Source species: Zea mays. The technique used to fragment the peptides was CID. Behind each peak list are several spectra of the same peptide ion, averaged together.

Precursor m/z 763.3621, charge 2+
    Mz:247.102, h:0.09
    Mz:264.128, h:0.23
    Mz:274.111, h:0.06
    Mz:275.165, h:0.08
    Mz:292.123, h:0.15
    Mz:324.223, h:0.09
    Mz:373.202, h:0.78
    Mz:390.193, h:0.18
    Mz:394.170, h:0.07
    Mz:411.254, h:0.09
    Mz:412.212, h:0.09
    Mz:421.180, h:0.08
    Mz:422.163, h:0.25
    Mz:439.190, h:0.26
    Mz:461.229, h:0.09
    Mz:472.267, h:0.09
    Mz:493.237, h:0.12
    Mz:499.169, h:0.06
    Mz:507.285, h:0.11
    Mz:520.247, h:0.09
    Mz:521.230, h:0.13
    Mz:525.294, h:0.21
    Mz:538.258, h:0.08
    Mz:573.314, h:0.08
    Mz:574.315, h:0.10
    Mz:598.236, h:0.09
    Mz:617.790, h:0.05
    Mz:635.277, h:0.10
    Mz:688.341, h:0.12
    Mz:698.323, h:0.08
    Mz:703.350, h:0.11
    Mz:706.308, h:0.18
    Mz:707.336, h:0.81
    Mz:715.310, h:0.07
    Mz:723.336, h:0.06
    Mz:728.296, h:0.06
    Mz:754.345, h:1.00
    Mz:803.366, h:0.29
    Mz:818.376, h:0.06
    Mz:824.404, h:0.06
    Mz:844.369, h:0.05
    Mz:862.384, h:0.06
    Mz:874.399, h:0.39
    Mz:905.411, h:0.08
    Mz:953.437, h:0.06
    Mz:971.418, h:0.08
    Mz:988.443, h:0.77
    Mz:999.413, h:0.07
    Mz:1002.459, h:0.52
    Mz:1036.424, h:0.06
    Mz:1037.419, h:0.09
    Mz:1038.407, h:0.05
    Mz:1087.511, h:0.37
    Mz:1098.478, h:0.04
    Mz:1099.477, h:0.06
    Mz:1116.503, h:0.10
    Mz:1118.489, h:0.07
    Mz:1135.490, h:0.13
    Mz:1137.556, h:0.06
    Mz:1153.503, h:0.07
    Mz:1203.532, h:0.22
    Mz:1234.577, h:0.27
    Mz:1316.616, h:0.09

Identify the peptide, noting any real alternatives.
1. QYFVNADDTVPEK [0.99]

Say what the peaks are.
754.345 precursor-H2O++; 373.202 y3; 988.443 y9; 874.399 y8; 1087.511 y10; 803.366 y7; 1234.577 y11; 439.190 b3; 422.163 b3-NH3; 264.128 a2; 706.308 b6-NH3; 292.123 b2; 521.230 b4-NH3; 1135.490 b10-H2O; 688.341 y6; 635.277 b5-NH3; 520.247 b4-H2O; 472.267 y4; 971.418 y9-NH3; 421.180 b3-H2O; 573.314 y5; 538.258 b4; 1153.503 b10; 274.111 b2-H2O; 1036.424 b9-H2O; 723.336 b6; 617.790 y11++

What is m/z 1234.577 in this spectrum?
The signal at m/z 1234.577 corresponds to y11, namely the last 11 residues (FVNADDTVPEK), charge 1+.

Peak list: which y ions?
y3, y4, y5, y6, y7, y8, y9, y10 and y11.